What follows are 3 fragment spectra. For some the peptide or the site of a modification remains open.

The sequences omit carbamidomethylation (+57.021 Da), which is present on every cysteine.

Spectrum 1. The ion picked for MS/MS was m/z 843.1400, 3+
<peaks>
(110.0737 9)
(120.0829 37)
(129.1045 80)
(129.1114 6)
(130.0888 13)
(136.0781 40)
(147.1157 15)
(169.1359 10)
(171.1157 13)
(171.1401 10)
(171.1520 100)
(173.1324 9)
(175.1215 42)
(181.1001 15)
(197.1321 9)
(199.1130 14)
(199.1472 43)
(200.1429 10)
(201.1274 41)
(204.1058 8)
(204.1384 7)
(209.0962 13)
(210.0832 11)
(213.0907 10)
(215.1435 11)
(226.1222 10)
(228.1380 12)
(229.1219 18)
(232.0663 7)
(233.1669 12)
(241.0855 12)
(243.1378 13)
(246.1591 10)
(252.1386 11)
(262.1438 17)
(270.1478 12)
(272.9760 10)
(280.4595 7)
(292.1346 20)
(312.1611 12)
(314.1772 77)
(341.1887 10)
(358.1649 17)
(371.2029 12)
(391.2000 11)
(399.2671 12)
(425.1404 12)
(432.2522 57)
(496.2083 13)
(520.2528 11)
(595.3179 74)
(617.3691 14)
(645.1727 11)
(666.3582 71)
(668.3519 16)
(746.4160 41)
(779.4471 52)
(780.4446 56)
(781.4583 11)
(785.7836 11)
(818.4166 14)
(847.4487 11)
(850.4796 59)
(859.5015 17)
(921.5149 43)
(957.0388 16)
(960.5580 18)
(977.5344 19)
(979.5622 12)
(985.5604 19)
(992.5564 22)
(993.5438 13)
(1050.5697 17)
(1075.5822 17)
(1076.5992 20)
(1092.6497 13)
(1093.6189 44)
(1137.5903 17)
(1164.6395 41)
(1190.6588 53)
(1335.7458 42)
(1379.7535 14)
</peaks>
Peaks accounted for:
129.10 y_1-H2O
130.09 y_1-NH3
136.08 imm. Y
147.12 y_1
197.13 b_2-H2O
215.14 b_2
252.14 internal PTA-H2O
262.14 y_2
270.15 internal PTA
292.13 internal AYG
341.19 internal PTAA
358.16 internal IN(+0.98)E
432.25 y_4
595.32 y_5
666.36 y_6
779.45 y_7
850.48 y_8
921.51 y_9
957.04 y_18-NH3 2+
992.56 y_10
1190.66 y_12
Possible peptides:
#1 ITGLNVLRIIN(+0.98)EPTAAAIAYGLDK (40%)
#2 ITGLN(+0.98)VLRIINEPTAAAIAYGLDK (35%)
#3 ITGLNVLRIINEPTAAAIAYGLDK selected as M+1 (15%)
From protein: Heat shock-related 70 kDa protein 2 (HSPA2, P54652)
Taxon: Homo sapiens

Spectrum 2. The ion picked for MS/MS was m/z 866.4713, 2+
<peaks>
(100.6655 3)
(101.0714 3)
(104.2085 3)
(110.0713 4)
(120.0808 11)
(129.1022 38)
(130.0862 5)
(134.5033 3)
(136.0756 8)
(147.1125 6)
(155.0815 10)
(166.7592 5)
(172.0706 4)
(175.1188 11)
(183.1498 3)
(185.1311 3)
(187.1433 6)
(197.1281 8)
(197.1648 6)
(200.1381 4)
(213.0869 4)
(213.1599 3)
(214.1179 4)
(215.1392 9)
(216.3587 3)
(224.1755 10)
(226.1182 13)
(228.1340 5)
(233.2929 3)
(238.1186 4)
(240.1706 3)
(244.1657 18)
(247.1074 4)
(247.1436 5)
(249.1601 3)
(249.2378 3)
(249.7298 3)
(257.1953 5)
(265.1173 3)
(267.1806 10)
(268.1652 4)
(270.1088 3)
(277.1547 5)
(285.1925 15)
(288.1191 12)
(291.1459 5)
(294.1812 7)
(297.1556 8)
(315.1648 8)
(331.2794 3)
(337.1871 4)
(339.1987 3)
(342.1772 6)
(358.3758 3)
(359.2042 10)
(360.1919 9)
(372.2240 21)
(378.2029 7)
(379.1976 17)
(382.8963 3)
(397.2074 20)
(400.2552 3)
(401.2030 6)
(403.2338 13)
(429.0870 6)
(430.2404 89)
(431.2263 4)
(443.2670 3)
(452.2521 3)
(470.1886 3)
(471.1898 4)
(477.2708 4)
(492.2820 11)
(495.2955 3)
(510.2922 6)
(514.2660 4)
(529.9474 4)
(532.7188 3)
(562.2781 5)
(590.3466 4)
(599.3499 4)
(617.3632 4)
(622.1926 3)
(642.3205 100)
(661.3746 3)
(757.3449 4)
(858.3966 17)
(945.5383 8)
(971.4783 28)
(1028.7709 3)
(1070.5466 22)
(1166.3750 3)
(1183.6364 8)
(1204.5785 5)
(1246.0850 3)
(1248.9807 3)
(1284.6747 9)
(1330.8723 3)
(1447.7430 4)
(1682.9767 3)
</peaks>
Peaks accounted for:
136.08 imm. Y
175.12 y_1
187.14 internal TL-CO
197.13 internal TL-H2O
213.09 internal DP
213.16 internal LV
215.14 internal TL
247.11 internal YT-H2O
249.16 internal LY-CO
257.20 a_2
265.12 internal YT
267.18 b_2-H2O
268.17 b_2-NH3
277.15 internal LY
285.19 b_2
342.18 y_3-NH3
359.20 y_3
360.19 internal LYT-H2O
378.20 internal LYT
430.24 y_4
431.23 b_3-NH3
477.27 internal YTLV
642.32 y_6
757.34 y_7
858.40 y_8
971.48 y_9
1070.55 y_10
1183.64 y_11
1284.67 y_12
1447.74 y_13
Possible peptides:
#1 (+43.01)-KLYTLVLTDPDAPSR (99%)
Modified residues: carbamylation on the N-terminus
Calculated monoisotopic mass: 1730.9203 Da
Cleavages seen: 11 of 14
From protein: Phosphatidylethanolamine-binding protein 1 (PEBP1, P30086)
Taxon: Homo sapiens

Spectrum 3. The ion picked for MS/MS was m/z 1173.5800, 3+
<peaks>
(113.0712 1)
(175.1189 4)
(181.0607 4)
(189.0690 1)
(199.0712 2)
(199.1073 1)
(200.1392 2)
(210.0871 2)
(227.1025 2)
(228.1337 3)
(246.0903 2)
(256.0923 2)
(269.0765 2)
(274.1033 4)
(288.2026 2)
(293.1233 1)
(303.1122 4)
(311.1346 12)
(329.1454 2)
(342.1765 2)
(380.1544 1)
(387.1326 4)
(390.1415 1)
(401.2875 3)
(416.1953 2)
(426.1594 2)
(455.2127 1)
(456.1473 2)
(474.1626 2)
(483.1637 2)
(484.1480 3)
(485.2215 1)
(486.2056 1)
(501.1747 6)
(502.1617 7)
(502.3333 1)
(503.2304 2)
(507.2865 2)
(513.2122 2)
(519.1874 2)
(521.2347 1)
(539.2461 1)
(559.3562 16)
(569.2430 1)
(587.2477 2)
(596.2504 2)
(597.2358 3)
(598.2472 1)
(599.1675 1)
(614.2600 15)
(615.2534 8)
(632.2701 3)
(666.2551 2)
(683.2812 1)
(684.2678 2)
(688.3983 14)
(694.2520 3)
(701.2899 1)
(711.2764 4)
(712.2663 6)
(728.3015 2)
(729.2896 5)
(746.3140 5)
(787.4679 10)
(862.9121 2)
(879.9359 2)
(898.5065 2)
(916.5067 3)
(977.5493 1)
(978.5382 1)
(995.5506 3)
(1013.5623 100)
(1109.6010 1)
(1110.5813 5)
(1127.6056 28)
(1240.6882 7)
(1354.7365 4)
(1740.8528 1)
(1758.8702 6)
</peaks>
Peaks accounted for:
175.12 y_1
189.07 internal GM
199.11 internal PE-CO
200.14 internal KA
227.10 internal PE
228.13 internal NL
246.09 internal MN
256.09 internal ESG-H2O
274.10 internal ESG
288.20 y_2
303.11 internal GMN
342.18 internal NLN
387.13 internal PEC
390.14 internal SGMN
401.29 y_3
416.20 internal GMNL
455.21 internal PEVE
502.33 y_4
507.29 y_9 2+
559.36 y_5
688.40 y_6
787.47 y_7
879.94 y_16 2+
898.51 y_8-H2O
916.51 y_8
995.55 y_9-H2O
1013.56 y_9
1109.60 y_10-H2O
1110.58 y_10-NH3
1127.61 y_10
1240.69 y_11
1354.74 y_12
1740.85 y_16-H2O
1758.87 y_16
Possible peptides:
#1 (+42.01)-MASFPECTAAAIKAIRESGMNLNPEVEGTLIR (90%)
Modified residues: acetylation on the N-terminus
Calculated monoisotopic mass: 3517.7367 Da
Cleavages seen: 13 of 31
From protein: Ribosome-recycling factor, mitochondrial (MRRF, Q96E11)
Taxon: Homo sapiens

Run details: Sample: Homo sapiens. Fragmentation mode: HCD.